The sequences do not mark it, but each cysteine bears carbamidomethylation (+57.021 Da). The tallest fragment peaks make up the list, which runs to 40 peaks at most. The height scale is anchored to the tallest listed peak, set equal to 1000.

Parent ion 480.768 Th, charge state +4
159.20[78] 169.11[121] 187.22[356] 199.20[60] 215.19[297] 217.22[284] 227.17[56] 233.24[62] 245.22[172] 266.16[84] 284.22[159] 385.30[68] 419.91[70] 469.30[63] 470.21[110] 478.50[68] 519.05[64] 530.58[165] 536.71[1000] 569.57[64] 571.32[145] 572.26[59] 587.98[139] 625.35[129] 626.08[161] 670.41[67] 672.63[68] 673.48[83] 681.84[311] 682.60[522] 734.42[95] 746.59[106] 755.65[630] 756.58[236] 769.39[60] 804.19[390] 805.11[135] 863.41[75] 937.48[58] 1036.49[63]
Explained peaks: 284.22 (y2) | 470.21 (y3) | 571.32 (y4) | 670.41 (y5) | 419.91 (y7++) | 1036.49 (y9) | 519.05 (y9++) | 625.35 (y11++) | 681.84 (y12++) | 755.65 (y13++) | 804.19 (y14++) | 536.71 (y14+++) | 569.57 (y15+++) | 215.19 (b2) | 626.08 (b12++) | 266.16 (y2-H2O) | 587.98 (y10-H2O++) | 746.59 (y13-H2O++) | 187.22 (a2) | 159.20 (imm(W)) | 572.26 (y4 isotope)
Sequence: VDVPFIGRPTPAVTWHK (confidence 99%)
Chemical formula: C91H138N24O22 | Intensity explained: 65% | Cleavages seen: 11 of 16 | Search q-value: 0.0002 | Species: Homo sapiens | Neutral mass: 1919.043 Da | Order not fixed by the main ion series: V1-D2, G7-R8, P9-T10, P11-A12, H16-K17

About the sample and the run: Organism: Homo sapiens. Experimental condition: material: skeletal muscle biopsy; clinical group: healthy (no neuromuscular disorder); extract: whole tissue protein lysate, tryptic digest. Proteins were digested with trypsin. Fragmentation by HCD; spectra measured on Orbitrap Fusion Lumos. Low-resolution MS/MS; allow 0.5 m/z on fragment masses.